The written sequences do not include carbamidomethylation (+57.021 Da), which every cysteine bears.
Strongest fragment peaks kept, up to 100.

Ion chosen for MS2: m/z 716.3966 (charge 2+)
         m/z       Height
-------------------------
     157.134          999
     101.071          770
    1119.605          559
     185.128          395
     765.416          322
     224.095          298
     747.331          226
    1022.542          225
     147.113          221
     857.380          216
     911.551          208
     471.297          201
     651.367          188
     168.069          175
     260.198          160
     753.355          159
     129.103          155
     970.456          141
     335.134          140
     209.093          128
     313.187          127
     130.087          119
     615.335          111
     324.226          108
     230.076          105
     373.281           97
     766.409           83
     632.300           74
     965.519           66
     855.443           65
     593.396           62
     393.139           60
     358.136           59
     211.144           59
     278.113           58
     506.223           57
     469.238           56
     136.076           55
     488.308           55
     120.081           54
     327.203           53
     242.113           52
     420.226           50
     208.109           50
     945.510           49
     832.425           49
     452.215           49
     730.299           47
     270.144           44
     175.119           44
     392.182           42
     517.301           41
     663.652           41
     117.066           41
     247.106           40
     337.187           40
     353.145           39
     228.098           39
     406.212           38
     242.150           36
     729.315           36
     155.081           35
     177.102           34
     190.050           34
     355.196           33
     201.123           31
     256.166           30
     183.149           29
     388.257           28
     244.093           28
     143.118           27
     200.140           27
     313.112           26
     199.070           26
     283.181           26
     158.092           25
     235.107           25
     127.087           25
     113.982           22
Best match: AIQPGSINYDLLK
Reliability: very high
Modified residues: none
Chemical formula: C65H106N16O20
Theoretical neutral mass: 1430.7769 Da
Precursor error: +1.2 ppm
Backbone bonds with an ion: 9 of 12
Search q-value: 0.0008
Measured neutral mass: 1430.779 Da
Peptide ends: one end was not made by the enzyme
Stretches of unproven order: A1-I2, G5-I7
Peak assignments:
- 157.134: a2
- 101.071: Imm-Q
- 1119.605: y10
- 185.128: b2
- 765.416: y6
- 1022.542: y9
- 147.113: y1
- 651.367: y5
- 260.198: y2
- 129.103: y1-H2O
- 313.187: b3
- 130.087: y1-NH3
- 615.335: y11-H2O++
- 373.281: y3
- 632.300: internal-PGSINY
- 393.139: internal-NYD
- 278.113: internal-NY
- 506.223: internal-INYD
- 469.238: internal-PGSIN
- 136.076: Imm-Y
- 488.308: y4
- 242.113: internal-PGS
- 392.182: internal-YDL
- 242.150: internal-IQ
- 155.081: internal-PG
- 355.196: internal-PGSI
- 201.123: internal-SI
- 127.087: internal-PG-CO

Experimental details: Taxon: Mus musculus. The study asks whether intra-articular senolytic treatment (UBX0101, a p53/MDM2 interaction inhibitor) changes oxidative post-translational modifications (advanced glycation and lipoxidation end products) and protein abundance in knee joint cartilage of young and aged mice with surgically induced osteoarthritis. Young (10 week) and aged (19 month) male mice received anterior cruciate ligament transection and then vehicle or UBX0101 injections, and cartilage proteins were analysed by label-free proteomics. Experimental condition: strain: C57BL/6; material: knee joint cartilage; health: osteoarthritis (anterior cruciate ligament transection). Cleaved with trypsin. Instrument of acquisition: Q Exactive HF.